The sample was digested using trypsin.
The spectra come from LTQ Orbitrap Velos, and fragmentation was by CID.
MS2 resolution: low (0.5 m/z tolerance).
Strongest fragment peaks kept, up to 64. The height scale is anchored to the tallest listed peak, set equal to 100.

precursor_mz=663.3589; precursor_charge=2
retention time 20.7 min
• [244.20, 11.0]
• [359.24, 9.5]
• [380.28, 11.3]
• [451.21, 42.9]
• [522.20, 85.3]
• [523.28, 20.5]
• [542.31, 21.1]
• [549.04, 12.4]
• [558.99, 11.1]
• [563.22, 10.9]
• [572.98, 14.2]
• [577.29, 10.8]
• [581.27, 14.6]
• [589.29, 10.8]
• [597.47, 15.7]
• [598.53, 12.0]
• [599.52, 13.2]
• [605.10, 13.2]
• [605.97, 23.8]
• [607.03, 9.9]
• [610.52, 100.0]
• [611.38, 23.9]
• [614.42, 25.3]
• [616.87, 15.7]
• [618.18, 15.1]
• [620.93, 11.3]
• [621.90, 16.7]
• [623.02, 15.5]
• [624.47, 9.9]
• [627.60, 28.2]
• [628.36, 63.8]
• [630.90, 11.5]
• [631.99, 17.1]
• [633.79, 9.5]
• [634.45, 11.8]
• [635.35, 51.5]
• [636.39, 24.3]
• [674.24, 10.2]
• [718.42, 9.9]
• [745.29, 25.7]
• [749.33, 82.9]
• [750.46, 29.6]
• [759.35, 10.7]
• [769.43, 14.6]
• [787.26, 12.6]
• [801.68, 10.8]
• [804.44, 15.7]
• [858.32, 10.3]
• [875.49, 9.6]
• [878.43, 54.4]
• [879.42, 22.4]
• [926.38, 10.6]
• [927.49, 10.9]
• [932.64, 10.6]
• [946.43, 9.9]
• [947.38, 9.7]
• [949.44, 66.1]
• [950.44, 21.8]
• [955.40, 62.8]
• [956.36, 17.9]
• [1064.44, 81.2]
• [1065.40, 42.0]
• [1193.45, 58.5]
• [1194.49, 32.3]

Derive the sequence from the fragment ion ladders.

Taking the precursor at m/z 663.3589 with its charge of 2+, we get a neutral mass of 1324.703 Da.

y series, read from the C-terminus, starting from water plus a proton (19.018):
y 380.28: +361.26 = an unresolved gap
y 451.21: +70.93 = A
y 522.20: +70.99 = A
y 635.35: +113.15 = L/I
y 749.33: +113.98 = N
y 878.43: +129.10 = E
y 949.44: +71.01 = A
y 1064.44: +115.00 = D
y 1193.45: +129.01 = E
Final y -> MH+: 132.26 = an unresolved gap

For the b series, read from the N-terminus and start from a proton (1.007):
b 577.29: +576.28 = an unresolved gap
b 804.44: +227.15 = possibly A + R, or K/Q + V, or L/I + N
b 875.49: +71.05 = A
b 946.43: +70.94 = A
Between the last b ion and the whole peptide (MH+ - H2O): 361.27 = an unresolved gap

Putting the steps together: <132.26>EDAENLAA<361.26>. This is not a full sequence. Each L may be isoleucine.

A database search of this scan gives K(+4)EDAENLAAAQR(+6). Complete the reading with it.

The gap of 132.26 is K(+4), calculated 132.120.
The gap of 361.26 is AQR(+6), calculated 361.217.
The whole peptide comes to 1324.698 Da, against 1324.703 measured.

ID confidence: confident, 99%
Annotated peaks: 380.28: y3, 451.21: y4, 522.20: y5, 635.35: y6, 749.33: y7, 878.43: y8, 949.44: y9, 1064.44: y10, 1193.45: y11, 577.29: b5, 804.44: b7, 875.49: b8, 946.43: b9, 674.24: b6-NH3, 787.26: b7-NH3, 858.32: b8-NH3, 523.28: y5 M+1, 636.39: y6 M+1, 750.46: y7 M+1, 879.42: y8 M+1, 950.44: y9 M+1, 1065.40: y10 M+1, 1194.49: y11 M+1